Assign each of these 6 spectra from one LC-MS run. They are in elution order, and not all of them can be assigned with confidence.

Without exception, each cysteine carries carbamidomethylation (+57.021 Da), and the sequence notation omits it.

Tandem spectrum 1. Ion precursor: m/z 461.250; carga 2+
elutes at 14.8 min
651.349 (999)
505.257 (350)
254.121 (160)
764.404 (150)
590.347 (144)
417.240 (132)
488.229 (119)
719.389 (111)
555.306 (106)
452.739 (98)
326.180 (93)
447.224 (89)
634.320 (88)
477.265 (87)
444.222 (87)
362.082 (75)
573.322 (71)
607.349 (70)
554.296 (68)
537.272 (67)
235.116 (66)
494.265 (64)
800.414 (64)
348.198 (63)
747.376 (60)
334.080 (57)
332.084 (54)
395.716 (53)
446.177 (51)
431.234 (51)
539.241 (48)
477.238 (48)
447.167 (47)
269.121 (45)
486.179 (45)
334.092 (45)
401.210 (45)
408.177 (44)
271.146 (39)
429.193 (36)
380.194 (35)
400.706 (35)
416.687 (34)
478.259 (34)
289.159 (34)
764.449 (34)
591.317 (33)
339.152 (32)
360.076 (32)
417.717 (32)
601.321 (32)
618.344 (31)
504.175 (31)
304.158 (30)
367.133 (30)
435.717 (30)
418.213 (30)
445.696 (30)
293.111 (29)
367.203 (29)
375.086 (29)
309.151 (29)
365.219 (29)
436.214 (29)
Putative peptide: NRPHLER - 98%
Modified residues: none | Monoisotopic mass: 920.4940 Da | Intensity explained: 59%
Peak annotations:
235.116	int. PH
254.121	b2-17
271.146	b2
304.158	y2
326.180	y5^2+
348.198	int. PHL
395.716	y6-17^2+
417.240	y3
452.739	prec-17^2+
477.238	int. PHLE
477.265	a4
488.229	b4-17
505.257	b4
537.272	y4-17
554.296	y4
590.347	a5
601.321	b5-17
618.344	b5
634.320	y5-17
651.349	y5
719.389	a6
747.376	b6

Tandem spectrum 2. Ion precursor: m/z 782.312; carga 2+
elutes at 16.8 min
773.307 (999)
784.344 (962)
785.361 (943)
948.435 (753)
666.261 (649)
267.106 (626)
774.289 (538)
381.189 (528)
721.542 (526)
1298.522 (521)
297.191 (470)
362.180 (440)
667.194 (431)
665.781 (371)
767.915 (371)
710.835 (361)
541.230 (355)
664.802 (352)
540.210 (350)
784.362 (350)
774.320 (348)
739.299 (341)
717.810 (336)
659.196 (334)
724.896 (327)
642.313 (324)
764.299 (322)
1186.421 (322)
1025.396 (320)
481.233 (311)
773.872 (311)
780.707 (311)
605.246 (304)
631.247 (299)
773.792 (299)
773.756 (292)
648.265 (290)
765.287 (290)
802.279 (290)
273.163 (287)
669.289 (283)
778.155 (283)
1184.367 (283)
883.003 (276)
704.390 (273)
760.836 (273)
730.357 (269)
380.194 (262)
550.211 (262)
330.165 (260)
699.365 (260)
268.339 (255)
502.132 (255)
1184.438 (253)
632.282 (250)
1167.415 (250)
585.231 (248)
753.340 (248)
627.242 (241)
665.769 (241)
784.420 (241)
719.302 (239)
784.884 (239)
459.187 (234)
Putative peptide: EHICTSDNWMDR - 25%; else another sequence or form - 75%
Peak annotations:
267.106	b2
362.180	b3-18
380.194	b3
717.810	y11^2+
773.307	prec-18^2+
773.792	prec-17^2+
774.289	prec-17^2+ isotope
1167.415	y9-17
1184.438	y9

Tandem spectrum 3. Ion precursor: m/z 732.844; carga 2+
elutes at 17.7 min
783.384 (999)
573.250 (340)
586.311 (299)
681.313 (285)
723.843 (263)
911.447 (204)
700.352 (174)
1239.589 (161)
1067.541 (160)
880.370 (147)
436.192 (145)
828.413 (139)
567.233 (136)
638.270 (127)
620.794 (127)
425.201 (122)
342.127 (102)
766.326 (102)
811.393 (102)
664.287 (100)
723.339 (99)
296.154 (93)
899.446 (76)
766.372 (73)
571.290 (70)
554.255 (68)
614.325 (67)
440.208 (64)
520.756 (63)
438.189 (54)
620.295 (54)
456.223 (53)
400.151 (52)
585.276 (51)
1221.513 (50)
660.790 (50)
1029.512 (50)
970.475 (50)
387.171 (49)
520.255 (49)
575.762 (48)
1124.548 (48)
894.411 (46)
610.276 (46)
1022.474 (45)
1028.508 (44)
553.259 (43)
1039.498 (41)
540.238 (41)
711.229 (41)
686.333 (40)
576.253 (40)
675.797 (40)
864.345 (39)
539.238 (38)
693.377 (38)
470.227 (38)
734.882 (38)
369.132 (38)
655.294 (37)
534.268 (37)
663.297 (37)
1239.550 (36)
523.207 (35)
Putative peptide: unknown

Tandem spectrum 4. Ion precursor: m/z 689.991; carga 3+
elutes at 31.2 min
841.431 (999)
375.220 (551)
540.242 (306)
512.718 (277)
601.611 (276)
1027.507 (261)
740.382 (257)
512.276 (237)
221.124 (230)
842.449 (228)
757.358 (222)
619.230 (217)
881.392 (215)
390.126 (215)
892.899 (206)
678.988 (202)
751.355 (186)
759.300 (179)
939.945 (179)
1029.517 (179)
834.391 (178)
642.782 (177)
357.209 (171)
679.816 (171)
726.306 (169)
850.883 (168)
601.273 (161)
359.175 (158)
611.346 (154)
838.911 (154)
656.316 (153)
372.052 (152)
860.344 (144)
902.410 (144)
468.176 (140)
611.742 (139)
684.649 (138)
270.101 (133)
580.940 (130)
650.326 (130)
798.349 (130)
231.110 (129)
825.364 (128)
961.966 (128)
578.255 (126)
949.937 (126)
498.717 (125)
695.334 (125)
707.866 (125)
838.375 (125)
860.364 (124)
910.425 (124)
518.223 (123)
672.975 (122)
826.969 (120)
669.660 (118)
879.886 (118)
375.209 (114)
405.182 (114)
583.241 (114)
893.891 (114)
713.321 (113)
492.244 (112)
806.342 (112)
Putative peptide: FTQYDK(carb)NTWTEVHEVK - 80%; else another sequence or form - 20%
Peak annotations:
221.124	a2
231.110	b2-18
357.209	y3-18
375.220	y3
512.276	y4
512.718	b8-17^2+
540.242	b4
611.346	y5
740.382	y6
838.375	b13-18^2+
841.431	y7
910.425	y14^2+
1027.507	y8

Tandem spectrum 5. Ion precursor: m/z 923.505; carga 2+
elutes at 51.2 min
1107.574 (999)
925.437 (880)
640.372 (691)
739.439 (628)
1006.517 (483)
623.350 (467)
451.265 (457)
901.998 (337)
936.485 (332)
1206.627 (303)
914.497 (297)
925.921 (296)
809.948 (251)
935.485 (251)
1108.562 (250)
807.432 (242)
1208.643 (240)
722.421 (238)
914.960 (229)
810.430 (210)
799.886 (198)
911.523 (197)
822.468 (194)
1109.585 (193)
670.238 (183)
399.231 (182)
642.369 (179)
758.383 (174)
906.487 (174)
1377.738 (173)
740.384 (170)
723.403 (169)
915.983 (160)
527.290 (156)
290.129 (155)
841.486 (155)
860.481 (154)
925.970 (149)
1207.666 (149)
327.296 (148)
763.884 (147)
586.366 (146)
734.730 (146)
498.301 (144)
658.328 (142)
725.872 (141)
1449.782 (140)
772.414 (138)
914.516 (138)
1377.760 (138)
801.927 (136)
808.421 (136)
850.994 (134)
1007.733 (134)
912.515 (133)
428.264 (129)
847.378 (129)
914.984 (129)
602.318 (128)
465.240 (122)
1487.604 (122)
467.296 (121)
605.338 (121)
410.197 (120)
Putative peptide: GAVK(carb)AGLVTAQENLLYR - 90%
Modified residues: carbamylation on K4 | Monoisotopic mass: 1845.0108 Da | Intensity explained: 43%
Peak annotations:
399.231	b4
451.265	y3
527.290	b6
623.350	b7-17
640.372	b7
722.421	b8-17
739.439	b8
807.432	y6
809.948	y14^2+
822.468	b9-18
911.523	b10
914.497	prec-18^2+
914.984	prec-17^2+
935.485	y7
1006.517	y8
1107.574	y9
1206.627	y10
1377.738	b14-18

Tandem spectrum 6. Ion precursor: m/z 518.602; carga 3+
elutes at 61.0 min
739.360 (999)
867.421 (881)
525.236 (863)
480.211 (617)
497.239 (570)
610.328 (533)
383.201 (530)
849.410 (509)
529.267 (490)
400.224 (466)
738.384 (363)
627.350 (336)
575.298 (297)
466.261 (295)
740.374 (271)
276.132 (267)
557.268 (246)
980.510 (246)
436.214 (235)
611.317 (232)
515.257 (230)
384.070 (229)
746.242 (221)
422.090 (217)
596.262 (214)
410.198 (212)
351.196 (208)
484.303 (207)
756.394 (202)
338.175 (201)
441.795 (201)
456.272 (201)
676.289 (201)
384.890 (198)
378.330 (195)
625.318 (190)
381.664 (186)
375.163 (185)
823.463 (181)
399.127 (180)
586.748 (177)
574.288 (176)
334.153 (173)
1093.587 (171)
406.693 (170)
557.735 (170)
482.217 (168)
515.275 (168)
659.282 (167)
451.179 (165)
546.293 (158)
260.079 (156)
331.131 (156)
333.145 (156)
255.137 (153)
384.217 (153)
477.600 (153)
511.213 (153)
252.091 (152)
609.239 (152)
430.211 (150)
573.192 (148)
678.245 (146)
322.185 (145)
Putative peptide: unidentified

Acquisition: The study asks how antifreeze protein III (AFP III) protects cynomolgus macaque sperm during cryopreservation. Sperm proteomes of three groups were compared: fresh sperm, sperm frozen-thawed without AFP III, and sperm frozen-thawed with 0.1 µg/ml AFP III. Digestion protease: trypsin. Run on timsTOF Pro.